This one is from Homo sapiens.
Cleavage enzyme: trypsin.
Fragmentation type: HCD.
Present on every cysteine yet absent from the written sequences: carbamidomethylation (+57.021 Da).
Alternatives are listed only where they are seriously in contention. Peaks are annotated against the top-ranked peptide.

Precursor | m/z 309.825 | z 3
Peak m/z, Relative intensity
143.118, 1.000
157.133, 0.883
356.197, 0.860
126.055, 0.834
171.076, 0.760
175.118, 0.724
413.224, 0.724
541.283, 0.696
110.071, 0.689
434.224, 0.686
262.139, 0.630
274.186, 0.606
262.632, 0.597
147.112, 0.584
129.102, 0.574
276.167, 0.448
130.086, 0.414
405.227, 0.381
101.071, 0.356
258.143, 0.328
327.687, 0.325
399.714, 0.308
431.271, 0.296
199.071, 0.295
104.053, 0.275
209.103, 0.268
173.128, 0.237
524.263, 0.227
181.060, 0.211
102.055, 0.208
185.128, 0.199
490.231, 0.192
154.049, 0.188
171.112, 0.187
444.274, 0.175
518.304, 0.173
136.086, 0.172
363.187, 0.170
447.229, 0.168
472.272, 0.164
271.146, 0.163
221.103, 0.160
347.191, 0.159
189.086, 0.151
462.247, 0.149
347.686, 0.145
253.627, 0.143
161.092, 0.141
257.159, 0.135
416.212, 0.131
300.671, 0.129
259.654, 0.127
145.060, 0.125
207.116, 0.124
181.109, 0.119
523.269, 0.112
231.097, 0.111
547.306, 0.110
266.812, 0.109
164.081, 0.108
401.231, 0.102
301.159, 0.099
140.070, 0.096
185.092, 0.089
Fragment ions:
y1 +R: 175.118
y2 +T: 276.167
y3 +H: 413.224
y3(2+): 207.116
y4 +Q: 541.283
y4(2+): 271.146
y5(2+) +L: 327.687
y6(2+) +G: 356.197
y7(2+) +S: 399.714
y7(3+): 266.812
y4-H2O: 523.269
y4-H2O(2+): 262.139
y4-NH3(2+): 262.632
y6-H2O(2+): 347.191
y6-NH3(2+): 347.686
b2-H2O: 199.071
a1: 102.055
a2: 189.086
internal-SGL: 258.143
immonium Q: 101.071
immonium H: 110.071
Match: ESGLQHTR, very strong, 99%
Chemical formula: C37H62N14O14
Explained intensity: 40%
From protein: Plakophilin-2 (PKP2, Q99959)
Taxon: Homo sapiens
Stretches of unproven order: none